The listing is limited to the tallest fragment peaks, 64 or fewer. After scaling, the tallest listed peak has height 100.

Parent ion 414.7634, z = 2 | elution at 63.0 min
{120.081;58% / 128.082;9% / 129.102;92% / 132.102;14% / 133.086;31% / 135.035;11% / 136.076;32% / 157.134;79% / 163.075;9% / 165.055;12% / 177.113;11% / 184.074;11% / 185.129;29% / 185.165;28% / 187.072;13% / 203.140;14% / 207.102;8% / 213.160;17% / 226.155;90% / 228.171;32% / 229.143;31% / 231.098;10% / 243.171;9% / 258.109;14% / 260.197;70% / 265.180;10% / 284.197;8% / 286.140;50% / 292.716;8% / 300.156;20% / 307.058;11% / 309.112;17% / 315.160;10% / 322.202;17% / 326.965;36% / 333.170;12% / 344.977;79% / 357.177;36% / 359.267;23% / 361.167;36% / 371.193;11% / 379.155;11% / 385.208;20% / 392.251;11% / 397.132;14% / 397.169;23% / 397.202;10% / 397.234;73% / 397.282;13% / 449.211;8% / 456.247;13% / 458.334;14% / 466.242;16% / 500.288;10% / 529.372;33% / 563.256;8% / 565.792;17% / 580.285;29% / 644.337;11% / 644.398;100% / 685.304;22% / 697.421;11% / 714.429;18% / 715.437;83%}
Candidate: LADAVVKI
ID confidence: 0.99
Close rivals: none
PTMs: none
Chemical formula: C38H69N9O11
Error: +0.7 ppm
Share of listed intensity explained: 37%
Backbone bonds with an ion: 7 of 7
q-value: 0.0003
Protein match: MICOS complex subunit MIC10 (MICOS10, Q5TGZ0)
Residues: 14-21
Order not fixed by the main ion series: none
Fragment ions: 132.102: y1+, 157.134: a2+, 185.129: b2+, 243.171: y2-NH3+, 258.109: internal ADA, 260.197: y2+, 286.140: internal DAV, 300.156: b3+, 357.177: internal ADAV, 359.267: y3+, 371.193: b4+, 385.208: internal DAVV, 458.334: y4+, 529.372: y5+, 644.398: y6+, 697.421: b7+, 715.437: y7+

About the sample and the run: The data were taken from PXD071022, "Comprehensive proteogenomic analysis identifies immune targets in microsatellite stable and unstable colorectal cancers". The material is from Homo sapiens. Experimental condition: material: primary tumor tissue (colon); clinical group: colorectal adenocarcinoma; extract: HLA class I peptides (W6/32 immunoprecipitation). Protease: none. The spectra were recorded on Orbitrap Ascend.